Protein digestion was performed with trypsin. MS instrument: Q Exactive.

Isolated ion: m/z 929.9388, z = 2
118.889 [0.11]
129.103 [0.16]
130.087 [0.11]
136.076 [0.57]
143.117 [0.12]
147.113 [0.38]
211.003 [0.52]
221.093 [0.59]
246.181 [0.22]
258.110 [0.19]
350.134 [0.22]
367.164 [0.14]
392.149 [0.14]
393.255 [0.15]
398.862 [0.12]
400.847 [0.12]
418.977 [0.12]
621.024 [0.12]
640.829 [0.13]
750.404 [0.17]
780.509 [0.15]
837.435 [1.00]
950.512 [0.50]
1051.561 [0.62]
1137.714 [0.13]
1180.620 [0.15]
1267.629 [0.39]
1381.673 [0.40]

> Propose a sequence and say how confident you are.
  YGEQNSETISLDEFVK [0.99]

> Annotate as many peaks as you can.
y7 837.435; y9 1051.561; b2 221.093; imm(Y) 136.076; y8 950.512; y12 1381.673; y11 1267.629; y1 147.113; y2 246.181; b3 350.134; internal-EQ 258.110; y6 750.404; y1-H2O 129.103; y3 393.255; y10 1180.620; y1-NH3 130.087